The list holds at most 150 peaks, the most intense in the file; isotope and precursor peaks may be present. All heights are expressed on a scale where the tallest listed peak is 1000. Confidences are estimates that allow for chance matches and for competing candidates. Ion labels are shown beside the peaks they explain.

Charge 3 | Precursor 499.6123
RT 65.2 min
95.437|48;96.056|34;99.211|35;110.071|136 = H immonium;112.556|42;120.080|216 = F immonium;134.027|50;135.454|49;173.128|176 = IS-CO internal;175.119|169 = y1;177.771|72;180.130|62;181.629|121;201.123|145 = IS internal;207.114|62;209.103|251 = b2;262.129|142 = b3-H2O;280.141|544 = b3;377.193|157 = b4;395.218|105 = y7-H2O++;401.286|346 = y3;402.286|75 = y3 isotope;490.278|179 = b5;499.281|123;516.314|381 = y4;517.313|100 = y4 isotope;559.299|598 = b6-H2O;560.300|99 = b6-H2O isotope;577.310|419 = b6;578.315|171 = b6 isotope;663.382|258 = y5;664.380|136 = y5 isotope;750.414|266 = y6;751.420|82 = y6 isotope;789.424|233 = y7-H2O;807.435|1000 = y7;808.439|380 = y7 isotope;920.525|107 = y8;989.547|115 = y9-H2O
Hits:
1. HAAPISLGSFDLLR - high, 99%
PTMs: none
Formula: C68H109N19O19
Share of listed intensity explained: 91%
Cleavages seen: 11 of 13
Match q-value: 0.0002
Measured neutral mass: 1495.815 Da
Order not fixed by the main ion series: H1-A2

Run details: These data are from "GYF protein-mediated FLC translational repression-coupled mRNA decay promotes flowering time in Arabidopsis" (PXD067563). Derived from Arabidopsis thaliana. Proteolysis: trypsin. These are HCD spectra acquired on Orbitrap Eclipse.